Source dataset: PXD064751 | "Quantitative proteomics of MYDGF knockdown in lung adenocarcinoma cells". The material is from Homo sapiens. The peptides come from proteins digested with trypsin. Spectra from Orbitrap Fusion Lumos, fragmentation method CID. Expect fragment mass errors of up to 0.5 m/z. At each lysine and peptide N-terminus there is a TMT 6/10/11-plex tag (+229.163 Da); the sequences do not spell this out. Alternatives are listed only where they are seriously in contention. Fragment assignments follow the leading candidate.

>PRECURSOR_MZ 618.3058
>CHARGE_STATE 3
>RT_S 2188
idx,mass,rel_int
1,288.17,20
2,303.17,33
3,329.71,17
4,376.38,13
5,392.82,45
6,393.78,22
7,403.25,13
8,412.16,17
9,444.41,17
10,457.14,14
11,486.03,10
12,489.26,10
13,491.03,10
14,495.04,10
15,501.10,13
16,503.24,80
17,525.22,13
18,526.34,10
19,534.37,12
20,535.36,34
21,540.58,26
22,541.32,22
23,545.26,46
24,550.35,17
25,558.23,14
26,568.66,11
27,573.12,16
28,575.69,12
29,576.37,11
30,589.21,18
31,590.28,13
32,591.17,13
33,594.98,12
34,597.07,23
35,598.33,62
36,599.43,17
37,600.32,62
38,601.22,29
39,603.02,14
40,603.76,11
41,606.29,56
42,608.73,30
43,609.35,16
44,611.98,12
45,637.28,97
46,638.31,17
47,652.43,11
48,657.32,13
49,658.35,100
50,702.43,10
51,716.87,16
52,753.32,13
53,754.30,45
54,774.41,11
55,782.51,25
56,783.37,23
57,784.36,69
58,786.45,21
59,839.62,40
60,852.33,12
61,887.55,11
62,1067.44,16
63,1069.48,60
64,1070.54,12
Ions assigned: y2+ = 288.17, y3+ = 403.25, y4+ = 550.35, y5+ = 637.28, y6+ = 784.36, y6++ = 392.82, y7++ = 457.14, y8++ = 486.03, y9+ = 1067.44, y9++ = 534.37, y10++ = 598.33, b3+ = 545.26, b4+ = 658.35, b5+ = 786.45, b8+ = 1069.48, b8++ = 535.36, b9++ = 608.73, b10++ = 652.43, b13++ = 839.62, y5+ iso1 = 638.31, b8+ iso1 = 1070.54
Matches:
* DSLLQD[Dehydrated]GEFSM[Oxidation]DLR: moderate, 75%
* DSLLQDGE[Dehydrated]FSM[Oxidation]DLR: very weak, 15%
The peaks do not settle the modification site.
From protein: Profilin-1 (PFN1, P07737) | Precursor neutral mass: 1851.896 Da